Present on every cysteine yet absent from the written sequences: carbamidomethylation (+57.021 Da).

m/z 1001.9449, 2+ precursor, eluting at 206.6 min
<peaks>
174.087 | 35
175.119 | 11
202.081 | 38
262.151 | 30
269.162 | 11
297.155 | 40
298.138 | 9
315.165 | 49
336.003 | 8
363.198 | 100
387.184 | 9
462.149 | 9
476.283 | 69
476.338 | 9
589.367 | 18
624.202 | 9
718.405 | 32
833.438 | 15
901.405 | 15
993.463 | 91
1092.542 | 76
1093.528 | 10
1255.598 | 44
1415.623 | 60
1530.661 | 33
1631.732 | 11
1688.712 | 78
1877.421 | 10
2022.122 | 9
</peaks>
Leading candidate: NSIGTDCYVCDEIITSR [confident, 99%]
Bonds covered: 14 of 16 | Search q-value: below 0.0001 | Neutral mass: 2001.875 Da | Stretches of unproven order: N1-S2, G4-T5
Ions assigned: 174.087 -> a2 | 175.119 -> y1 | 202.081 -> b2 | 262.151 -> y2 | 297.155 -> b3-H2O | 298.138 -> b3-NH3 | 315.165 -> b3 | 363.198 -> y3 | 387.184 -> int(IGTD) | 476.283 -> y4 | 589.367 -> y5 | 718.405 -> y6 | 833.438 -> y7 | 901.405 -> y15++ | 993.463 -> y8 | 1092.542 -> y9 | 1255.598 -> y10 | 1415.623 -> y11 | 1530.661 -> y12 | 1688.712 -> y14

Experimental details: Sample: Trichoplax sp. H2. Sample details: material: whole animals. Peptides were generated by digestion with trypsin. Spectra were acquired by HCD fragmentation; the instrument was Q Exactive.